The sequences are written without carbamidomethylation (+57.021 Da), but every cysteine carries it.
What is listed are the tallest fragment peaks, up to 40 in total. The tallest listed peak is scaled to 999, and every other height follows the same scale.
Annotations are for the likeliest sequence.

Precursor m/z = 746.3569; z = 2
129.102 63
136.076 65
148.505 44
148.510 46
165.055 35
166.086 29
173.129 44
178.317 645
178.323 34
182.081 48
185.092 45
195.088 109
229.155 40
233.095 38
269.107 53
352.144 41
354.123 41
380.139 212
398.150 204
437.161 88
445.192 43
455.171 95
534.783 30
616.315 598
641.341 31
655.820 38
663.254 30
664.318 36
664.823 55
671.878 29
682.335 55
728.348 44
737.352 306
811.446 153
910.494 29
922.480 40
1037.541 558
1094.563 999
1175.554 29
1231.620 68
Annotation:
182.081  y1
641.341  y5
811.446  y7
1037.541  y9
1094.563  y10
1231.620  y11
616.315  y11 2+
398.150  b3
455.171  b4
655.820  b12 2+
922.480  y8-H2O
380.139  b3-H2O
437.161  b4-H2O
663.254  b6-H2O
233.095  a2
737.352  parent-H2O 2+
195.088  HG internal
269.107  MH internal
136.076  Imm-Y
Shortlist:
* EMHGPEGLRVGFY (prob. 99%)
Modified residues: none
Calculated mass: 1490.6976 Da
Precursor error: +1.1 ppm
Explained intensity: 72%
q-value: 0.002
Organism: Homo sapiens
Order not shown by the fragments: E1-M2, P5-E6, G7-L8, R9-F12

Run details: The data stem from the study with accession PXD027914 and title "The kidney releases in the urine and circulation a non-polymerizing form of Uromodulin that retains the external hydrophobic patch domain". In terms of species, the sample is from Homo sapiens. Enzymatic digestion was performed using chymotrypsin. Peptides were fragmented with HCD.